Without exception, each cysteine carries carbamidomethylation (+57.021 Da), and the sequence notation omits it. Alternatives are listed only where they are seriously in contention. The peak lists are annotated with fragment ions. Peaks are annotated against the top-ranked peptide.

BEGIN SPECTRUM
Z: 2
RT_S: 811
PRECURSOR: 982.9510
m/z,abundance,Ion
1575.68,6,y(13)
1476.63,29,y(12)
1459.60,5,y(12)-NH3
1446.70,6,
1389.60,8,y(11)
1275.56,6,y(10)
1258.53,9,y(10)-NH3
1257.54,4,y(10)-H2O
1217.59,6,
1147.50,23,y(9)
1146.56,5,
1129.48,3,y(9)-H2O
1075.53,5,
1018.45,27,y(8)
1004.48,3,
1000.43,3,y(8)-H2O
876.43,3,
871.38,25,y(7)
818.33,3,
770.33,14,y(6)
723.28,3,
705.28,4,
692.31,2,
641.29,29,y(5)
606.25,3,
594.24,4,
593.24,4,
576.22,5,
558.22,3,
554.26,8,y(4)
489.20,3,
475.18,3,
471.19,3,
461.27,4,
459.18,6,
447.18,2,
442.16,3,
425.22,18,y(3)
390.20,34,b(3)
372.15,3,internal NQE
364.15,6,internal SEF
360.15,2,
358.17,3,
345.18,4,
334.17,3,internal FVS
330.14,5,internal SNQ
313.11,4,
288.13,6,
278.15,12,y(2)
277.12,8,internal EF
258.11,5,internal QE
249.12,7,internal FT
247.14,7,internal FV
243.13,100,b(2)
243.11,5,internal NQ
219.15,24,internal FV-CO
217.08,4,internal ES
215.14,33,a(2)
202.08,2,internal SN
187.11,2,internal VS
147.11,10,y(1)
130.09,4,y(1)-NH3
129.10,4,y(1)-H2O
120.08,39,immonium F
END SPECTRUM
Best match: LEFVSNQEFTESEFMK
Match confidence: 0.99
Other candidates: none
Monoisotopic mass: 1963.8873 Da | Mass error: +0.1 ppm | Bond coverage: 14 of 15 | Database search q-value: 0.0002

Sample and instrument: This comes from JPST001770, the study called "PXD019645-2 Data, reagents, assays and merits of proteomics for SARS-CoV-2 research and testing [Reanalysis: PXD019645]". Proteins were subjected to digestion with trypsin. Spectra were acquired on Orbitrap Fusion Lumos.